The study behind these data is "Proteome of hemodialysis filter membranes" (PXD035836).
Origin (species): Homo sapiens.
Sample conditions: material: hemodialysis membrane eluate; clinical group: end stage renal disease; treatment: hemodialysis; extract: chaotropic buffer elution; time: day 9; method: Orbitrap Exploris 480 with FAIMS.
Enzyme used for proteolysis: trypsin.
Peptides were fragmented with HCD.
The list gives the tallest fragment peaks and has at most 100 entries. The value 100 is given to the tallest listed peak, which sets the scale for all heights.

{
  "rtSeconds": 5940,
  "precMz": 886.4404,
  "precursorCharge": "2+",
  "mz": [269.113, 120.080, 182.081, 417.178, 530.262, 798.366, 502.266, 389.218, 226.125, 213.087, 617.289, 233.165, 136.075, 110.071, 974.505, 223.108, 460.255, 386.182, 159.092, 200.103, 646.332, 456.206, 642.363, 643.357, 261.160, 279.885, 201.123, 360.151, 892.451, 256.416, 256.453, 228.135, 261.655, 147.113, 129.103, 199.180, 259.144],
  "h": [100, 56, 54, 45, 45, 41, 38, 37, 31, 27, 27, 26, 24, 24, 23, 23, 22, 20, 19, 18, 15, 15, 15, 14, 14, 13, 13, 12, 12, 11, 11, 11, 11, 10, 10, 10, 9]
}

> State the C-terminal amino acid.
Y = tyrosine.

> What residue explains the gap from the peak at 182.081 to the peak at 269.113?
The spacing comes out at 87.032. That corresponds to serine (S), residue mass 87.032.

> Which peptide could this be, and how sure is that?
{"FIQAWQSLPDFGISY": "secure"}

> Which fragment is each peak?
120.080: Imm-F
136.075: Imm-Y
159.092: Imm-W
182.081: y1
200.103: internal QA
201.123: internal SL
213.087: internal PD
233.165: a2
261.160: b2
269.113: y2
386.182: internal QAW
389.218: b3
417.178: internal PDFG
460.255: b4
530.262: internal PDFGI
617.289: internal PDFGIS
646.332: b5
798.366: y7
974.505: b8

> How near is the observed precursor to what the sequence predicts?
The theoretical value, m/z 886.4381, yields a relative error of +2.6 ppm.

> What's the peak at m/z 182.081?
Assignment for m/z 182.081: y1, i.e. the last residue (Y), charge 1+.

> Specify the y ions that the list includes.
y1, y2 and y7.